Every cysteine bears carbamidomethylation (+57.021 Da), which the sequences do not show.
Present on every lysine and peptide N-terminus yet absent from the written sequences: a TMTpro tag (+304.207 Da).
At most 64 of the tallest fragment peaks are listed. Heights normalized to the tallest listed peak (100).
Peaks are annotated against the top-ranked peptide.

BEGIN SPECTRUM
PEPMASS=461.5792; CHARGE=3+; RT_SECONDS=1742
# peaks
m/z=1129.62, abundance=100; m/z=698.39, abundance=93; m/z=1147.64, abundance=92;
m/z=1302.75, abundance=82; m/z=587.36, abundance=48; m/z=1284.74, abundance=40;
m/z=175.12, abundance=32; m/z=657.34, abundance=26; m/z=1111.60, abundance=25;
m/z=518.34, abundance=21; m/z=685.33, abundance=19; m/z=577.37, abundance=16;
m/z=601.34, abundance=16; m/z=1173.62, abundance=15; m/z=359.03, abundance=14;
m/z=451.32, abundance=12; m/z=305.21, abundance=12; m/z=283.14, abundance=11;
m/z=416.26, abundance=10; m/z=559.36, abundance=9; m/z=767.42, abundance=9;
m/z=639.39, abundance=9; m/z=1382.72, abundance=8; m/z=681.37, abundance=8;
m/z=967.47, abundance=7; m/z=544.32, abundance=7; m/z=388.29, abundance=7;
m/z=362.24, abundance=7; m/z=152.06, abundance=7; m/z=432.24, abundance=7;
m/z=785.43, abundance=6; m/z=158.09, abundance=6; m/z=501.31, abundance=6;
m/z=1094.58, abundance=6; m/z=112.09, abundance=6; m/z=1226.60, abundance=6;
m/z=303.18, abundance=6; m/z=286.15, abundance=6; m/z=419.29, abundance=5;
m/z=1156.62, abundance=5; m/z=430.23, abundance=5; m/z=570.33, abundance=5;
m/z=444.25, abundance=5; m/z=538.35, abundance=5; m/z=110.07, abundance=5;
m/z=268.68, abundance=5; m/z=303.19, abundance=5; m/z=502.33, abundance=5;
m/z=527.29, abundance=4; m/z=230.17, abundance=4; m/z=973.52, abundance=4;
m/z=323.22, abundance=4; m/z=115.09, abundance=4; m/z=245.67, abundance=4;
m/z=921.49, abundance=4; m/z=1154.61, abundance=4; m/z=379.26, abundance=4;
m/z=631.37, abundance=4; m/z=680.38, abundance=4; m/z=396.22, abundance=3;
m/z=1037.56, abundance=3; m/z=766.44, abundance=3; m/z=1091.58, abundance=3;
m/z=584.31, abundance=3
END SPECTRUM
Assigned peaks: 112.09 is immonium R-NH3 | 158.09 is y1-NH3 | 175.12 is y1 | 283.14 is int PGQ | 286.15 is y2-NH3 | 303.18 is y2 | 305.21 is intact tag | 362.24 is b1 | 396.22 is int PGQL | 416.26 is y3 | 501.31 is b2-NH3 | 518.34 is b2 | 527.29 is y4-NH3 | 544.32 is y4 | 584.31 is y5-NH3 | 587.36 is b3-H3PO4 | 601.34 is y5 | 657.34 is a3 | 681.37 is y6-NH3 | 685.33 is b3 | 698.39 is y6 | 767.42 is y7-H3PO4 | 967.47 is b6 | 1382.72 is p
Ranked matches: {"GRS[+79.9663]PGQLQR": "99%"}
Mods: phosphorylation on S3
Elemental formula: C48[13C]7H97N18[15N]2O19P
Explained intensity: 40%
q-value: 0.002
Order not shown by the fragments: none

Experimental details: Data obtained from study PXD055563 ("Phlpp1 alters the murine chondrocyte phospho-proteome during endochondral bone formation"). Organism: Mus musculus. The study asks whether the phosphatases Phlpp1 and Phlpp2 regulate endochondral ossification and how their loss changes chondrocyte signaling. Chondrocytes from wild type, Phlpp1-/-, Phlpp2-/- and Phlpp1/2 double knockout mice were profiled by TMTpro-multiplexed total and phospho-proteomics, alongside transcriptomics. Digestion of the proteins employed trypsin. Acquisition instrument: Orbitrap Fusion Lumos.